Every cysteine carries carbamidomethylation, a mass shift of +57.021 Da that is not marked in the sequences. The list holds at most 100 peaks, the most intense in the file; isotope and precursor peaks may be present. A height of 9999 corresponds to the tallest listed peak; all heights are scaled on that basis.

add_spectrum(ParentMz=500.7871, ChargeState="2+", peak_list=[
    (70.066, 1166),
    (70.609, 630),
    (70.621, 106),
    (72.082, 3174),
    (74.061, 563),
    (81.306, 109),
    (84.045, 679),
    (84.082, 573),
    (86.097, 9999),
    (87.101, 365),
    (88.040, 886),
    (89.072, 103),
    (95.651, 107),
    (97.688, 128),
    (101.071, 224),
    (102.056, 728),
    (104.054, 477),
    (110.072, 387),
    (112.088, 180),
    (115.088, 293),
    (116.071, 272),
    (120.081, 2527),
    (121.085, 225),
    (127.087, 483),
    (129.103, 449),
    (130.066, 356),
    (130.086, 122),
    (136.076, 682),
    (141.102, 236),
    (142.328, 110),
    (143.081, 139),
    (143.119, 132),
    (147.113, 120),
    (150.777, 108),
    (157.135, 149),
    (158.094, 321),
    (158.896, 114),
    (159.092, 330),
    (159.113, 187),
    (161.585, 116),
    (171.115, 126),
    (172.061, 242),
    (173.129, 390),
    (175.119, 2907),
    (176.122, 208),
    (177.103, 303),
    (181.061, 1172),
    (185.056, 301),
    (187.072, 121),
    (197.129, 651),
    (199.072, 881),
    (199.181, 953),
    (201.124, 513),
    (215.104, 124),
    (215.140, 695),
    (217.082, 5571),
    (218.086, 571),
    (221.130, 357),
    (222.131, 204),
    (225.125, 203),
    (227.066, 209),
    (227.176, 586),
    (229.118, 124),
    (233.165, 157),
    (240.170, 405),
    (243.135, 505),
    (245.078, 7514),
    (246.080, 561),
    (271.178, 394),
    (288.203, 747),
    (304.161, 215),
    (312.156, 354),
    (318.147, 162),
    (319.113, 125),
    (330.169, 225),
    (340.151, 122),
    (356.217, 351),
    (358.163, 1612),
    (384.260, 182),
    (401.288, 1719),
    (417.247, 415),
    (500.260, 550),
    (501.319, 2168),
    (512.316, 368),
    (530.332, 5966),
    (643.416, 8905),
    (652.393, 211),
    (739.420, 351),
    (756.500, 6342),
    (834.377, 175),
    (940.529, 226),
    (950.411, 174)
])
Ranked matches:
- DELLELIR - 0.99
Modifications: none | Formula: C44H77N11O15 | Calculated monoisotopic mass: 999.5601 Da | Intensity explained: 70% | Bonds covered: 6 of 7 | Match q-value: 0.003 | Measured neutral mass: 999.560 Da
Ion assignments: 84.045 -> imm E-H2O, 86.097 -> imm L/I, 87.101 -> imm L/I isotope, 88.040 -> a1, 102.056 -> imm E, 112.088 -> imm R-NH3, 158.094 -> y1-NH3, 175.119 -> y1, 176.122 -> y1 isotope, 199.181 -> int LL-CO, 215.140 -> int EL-CO, 217.082 -> a2, 218.086 -> a2 isotope, 225.125 -> int EL-H2O, 227.066 -> b2-H2O, 227.176 -> int LL, 243.135 -> int EL, 245.078 -> b2, 246.080 -> b2 isotope, 271.178 -> y2-NH3, 288.203 -> y2, 330.169 -> a3, 340.151 -> b3-H2O, 356.217 -> int ELL, 358.163 -> b3, 384.260 -> y3-NH3, 401.288 -> y3, 512.316 -> y4-H2O, 530.332 -> y4, 643.416 -> y5, 756.500 -> y6

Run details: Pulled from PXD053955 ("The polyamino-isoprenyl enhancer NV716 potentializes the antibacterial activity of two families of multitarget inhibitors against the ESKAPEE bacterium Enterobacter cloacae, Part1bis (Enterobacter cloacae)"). Species of origin: Enterobacter cloacae. The sample: strain: ATCC 23355; material: cell lysate; extract: streptavidin enrichment of click-labelled proteins. The protease used was trypsin. MS/MS acquired on Q Exactive Plus. The peak lists were processed by MaxQuant, which moves fragments of known charge to their 1+ m/z.